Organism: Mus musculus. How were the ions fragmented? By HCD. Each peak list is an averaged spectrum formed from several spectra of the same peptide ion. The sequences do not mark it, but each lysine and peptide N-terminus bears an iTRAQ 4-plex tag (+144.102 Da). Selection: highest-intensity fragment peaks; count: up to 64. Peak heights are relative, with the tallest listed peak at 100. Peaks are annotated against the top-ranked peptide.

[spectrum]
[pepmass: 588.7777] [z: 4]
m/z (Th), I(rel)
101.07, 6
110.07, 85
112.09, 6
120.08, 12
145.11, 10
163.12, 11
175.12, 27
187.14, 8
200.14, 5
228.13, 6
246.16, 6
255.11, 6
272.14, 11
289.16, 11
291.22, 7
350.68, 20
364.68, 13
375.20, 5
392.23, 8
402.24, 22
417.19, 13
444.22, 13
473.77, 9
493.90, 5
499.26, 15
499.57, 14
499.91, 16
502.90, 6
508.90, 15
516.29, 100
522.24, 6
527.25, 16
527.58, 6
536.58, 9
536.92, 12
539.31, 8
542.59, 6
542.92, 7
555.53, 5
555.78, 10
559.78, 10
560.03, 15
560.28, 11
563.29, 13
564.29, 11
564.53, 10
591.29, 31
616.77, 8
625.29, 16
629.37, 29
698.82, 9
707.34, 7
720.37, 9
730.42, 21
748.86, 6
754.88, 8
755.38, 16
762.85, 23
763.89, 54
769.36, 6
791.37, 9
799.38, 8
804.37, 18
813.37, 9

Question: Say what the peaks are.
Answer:
175.12 → y1
289.16 → y2
402.24 → y3
516.29 → y4
629.37 → y5
730.42 → y6
720.37 → y11++
763.89 → y12++
246.16 → b1
375.20 → b2
272.14 → y2-NH3
499.26 → y4-NH3
754.88 → y12-H2O++
755.38 → y12-NH3++
444.22 → b3-H3PO4
591.29 → b4-H3PO4
364.68 → b5-H3PO4++
625.29 → b9-H3PO4++
698.82 → b10-H3PO4++
762.85 → b11-H3PO4++
813.37 → b12-H3PO4++
564.29 → parent-H3PO4++++
200.14 → internal LN-CO
228.13 → internal LN
101.07 → imm Q
110.07 → imm H
112.09 → imm R-NH3
120.08 → imm F
145.11 → cleaved tag
564.53 → parent-H3PO4++++ isotope

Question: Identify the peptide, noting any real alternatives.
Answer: TES[Phospho]FHSYRDFQTLNLNR, 0.95

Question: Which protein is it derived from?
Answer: BTB/POZ domain-containing protein KCTD3 (Kctd3, Q8BFX3), residues 663 to 679.

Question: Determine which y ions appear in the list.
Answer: y1, y2, y3, y4, y5, y6, y11 and y12.